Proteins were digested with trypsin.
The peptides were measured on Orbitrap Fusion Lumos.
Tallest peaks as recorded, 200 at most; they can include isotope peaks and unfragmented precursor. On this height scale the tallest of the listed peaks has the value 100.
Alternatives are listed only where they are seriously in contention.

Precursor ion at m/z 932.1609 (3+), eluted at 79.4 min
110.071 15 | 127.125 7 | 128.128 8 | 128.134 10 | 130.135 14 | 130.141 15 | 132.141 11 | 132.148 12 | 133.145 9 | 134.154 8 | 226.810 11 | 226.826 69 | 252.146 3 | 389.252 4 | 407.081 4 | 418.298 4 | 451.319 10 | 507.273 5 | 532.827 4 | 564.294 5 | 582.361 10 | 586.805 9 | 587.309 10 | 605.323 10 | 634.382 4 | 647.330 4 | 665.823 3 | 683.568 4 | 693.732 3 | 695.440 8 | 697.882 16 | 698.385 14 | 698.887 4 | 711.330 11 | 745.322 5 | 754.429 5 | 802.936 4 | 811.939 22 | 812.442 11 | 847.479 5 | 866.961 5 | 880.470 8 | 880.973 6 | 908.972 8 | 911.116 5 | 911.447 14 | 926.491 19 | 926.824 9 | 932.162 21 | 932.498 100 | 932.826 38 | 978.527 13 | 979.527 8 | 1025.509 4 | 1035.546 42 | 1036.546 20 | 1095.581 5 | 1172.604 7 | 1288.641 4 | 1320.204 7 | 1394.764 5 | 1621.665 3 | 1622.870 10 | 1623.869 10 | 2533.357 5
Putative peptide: [TMTpro]-RIETLFTNDLDHGPYISETLR (highly likely, 90%)
Formula: C118[13C]7H197N31[15N]2O39; Precursor mass error: -0.5 ppm; Intensity explained: 54%; Bonds covered: 8 of 20; Observed mass: 2793.461 Da; Order taken from the database: R1-F6, T7-D9, P14-I16, S17-E18, T19-R21
What each peak is:
m/z 389.252: y(3)
m/z 605.323: y(5)
m/z 978.527: y(8)
m/z 1035.546: y(9)
m/z 1172.604: y(10)
m/z 586.805: y(10)++
m/z 532.827: b(6)++
m/z 1394.764: b(9)
m/z 697.882: b(9)++
m/z 754.429: b(10)++
m/z 1622.870: b(11)
m/z 811.939: b(11)++
m/z 880.470: b(12)++
m/z 908.972: b(13)++
m/z 1095.581: b(16)++
m/z 587.309: y(5)-H2O
m/z 802.936: b(11)-H2O++
m/z 926.491: parent-NH3+++
m/z 932.162: parent+++
m/z 110.071: imm(H)
m/z 127.125: tag reporter
m/z 128.128: tag reporter
m/z 128.134: tag reporter
m/z 130.135: tag reporter
m/z 130.141: tag reporter
m/z 132.141: tag reporter
m/z 132.148: tag reporter
m/z 133.145: tag reporter
m/z 134.154: tag reporter
m/z 698.385: b(9)++ isotope
m/z 698.887: b(9)++ 2nd isotope
m/z 812.442: b(11)++ isotope
m/z 880.973: b(12)++ isotope
m/z 926.824: parent-NH3+++ isotope
m/z 979.527: y(8) isotope
m/z 1036.546: y(9) isotope
m/z 1623.869: b(11) isotope